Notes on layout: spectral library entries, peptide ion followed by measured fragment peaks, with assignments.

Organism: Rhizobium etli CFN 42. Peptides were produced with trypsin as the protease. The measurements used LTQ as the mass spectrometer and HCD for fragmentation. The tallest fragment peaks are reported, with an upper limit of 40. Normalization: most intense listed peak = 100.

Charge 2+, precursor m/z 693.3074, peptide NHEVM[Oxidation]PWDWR
[110.072, 23](Imm-H)  [120.081, 21]
[129.111, 30]  [175.120, 29](y1)
[178.257, 14]  [178.267, 46]
[203.121, 14]  [214.087, 46]
[231.115, 14]  [235.084, 31](b2-NH3)
[252.110, 73](b2)  [295.113, 17]
[303.178, 15]  [361.200, 100](y2)
[381.154, 36](b3)  [402.249, 13]
[480.222, 19](b4)  [575.373, 19]
[627.257, 14](b5)  [636.285, 13](y9²⁺)
[661.310, 19](parent-CH4SO²⁺)  [661.376, 18]
[704.416, 47]  [759.360, 48](y5)
[803.484, 42]  [811.379, 16]
[842.397, 24](y6-CH4SO)  [872.485, 17]
[906.398, 23](y6)  [923.560, 16]
[941.468, 30](y7-CH4SO)  [957.519, 31]
[976.609, 23]  [1000.547, 13]
[1005.465, 26](y7)  [1070.509, 45](y8-CH4SO)
[1091.636, 88]  [1134.507, 34](y8)
[1149.681, 20]  [1155.514, 22]
Confidence: 0.99

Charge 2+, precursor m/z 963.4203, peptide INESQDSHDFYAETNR
[175.120, 18](y1)  [178.260, 29]
[178.270, 10]  [228.135, 42](b2)
[244.094, 25](internal NE)  [331.126, 17](internal NES)
[357.178, 30](b3)  [390.211, 47](y3)
[519.255, 29](y4)  [576.758, 13](y9²⁺)
[590.292, 58](y5)  [620.279, 12](y10²⁺)
[677.788, 11](y11²⁺)  [687.299, 11](b6)
[732.817, 13](y12-H2O²⁺)  [733.308, 17](y12-NH3²⁺)
[753.355, 58](y6)  [785.334, 57](y13²⁺)
[840.854, 23](y14-H2O²⁺)  [849.856, 34](y14²⁺)
[883.394, 14](y7-NH3)  [898.370, 14](y15-NH3²⁺)
[900.424, 84](y7)  [903.360, 11]
[906.879, 51](y15²⁺)  [911.393, 12](b8)
[912.360, 31]  [945.905, 10]
[954.415, 35](parent-H2O²⁺)  [954.913, 51](parent-NH3²⁺)
[1015.452, 100](y8)  [1026.418, 39](b9)
[1152.511, 74](y9)  [1173.485, 21](b10)
[1239.544, 93](y10)  [1336.556, 21](b11)
[1354.571, 76](y11)  [1465.607, 14](y12-NH3)
[1482.631, 20](y12)  [1569.662, 30](y13)
Confidence: 0.99

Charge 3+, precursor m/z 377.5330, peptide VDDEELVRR
[110.072, 4]  [112.088, 5](Imm-R-NH3)
[136.077, 9]  [157.135, 16]
[169.098, 8]  [175.120, 35](y1)
[178.266, 4]  [185.057, 7]
[186.125, 6]  [187.109, 9](a2)
[203.067, 6](internal DD-CO)  [215.104, 5](b2)
[217.083, 6](internal DE-CO)  [231.062, 12](internal DD)
[245.078, 7](internal DE)  [271.667, 8]
[272.191, 14](y4²⁺)  [314.195, 8](y2-NH3)
[336.713, 16](y5²⁺)  [360.106, 7](internal DDE)
[371.242, 4]  [374.121, 4](internal DEE)
[392.229, 10](y6-H2O²⁺)  [401.235, 56](y6²⁺)
[405.267, 4]  [413.264, 15](y3-NH3)
[442.279, 7]  [450.236, 4](y7-NH3²⁺)
[458.748, 59](y7²⁺)  [489.149, 5](internal DDEE)
[507.257, 7](y8-H2O²⁺)  [507.751, 9](y8-NH3²⁺)
[516.262, 100](y8²⁺)  [526.349, 15](y4-NH3)
[542.326, 9]  [571.323, 25]
[655.392, 13](y5-NH3)  [784.436, 5](y6-NH3)
[857.405, 6]  [875.415, 8]
Confidence: 0.99

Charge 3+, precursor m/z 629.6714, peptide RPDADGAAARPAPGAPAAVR
[129.111, 15]  [157.109, 20](y1-H2O)
[175.120, 55](y1)  [178.259, 34]
[178.269, 20]  [253.178, 17]
[254.162, 22](b2)  [275.181, 11]
[369.190, 38](b3)  [369.718, 13](y8²⁺)
[477.251, 7]  [491.249, 49](b10²⁺)
[515.332, 28]  [555.254, 30](b5)
[598.794, 10]  [609.990, 28]
[623.669, 40](parent-H2O³⁺)  [623.999, 100](parent-NH3³⁺)
[666.881, 71](y15²⁺)  [683.315, 8](b7)
[687.849, 20](b15²⁺)  [724.401, 7](y16²⁺)
[738.429, 26](y8)  [754.352, 12](b8)
[759.913, 66](y17²⁺)  [771.896, 13](b17²⁺)
[793.418, 7]  [807.415, 27](b18²⁺)
[809.404, 11]  [817.428, 26](y18²⁺)
[825.387, 7](b9)  [842.952, 17]
[856.948, 25](b19²⁺)  [865.955, 48](y19²⁺)
[906.520, 64](y10)  [914.477, 18]
[917.501, 7]  [964.463, 10](b10-NH3)
[982.499, 12]  [983.497, 21]
Confidence: 0.99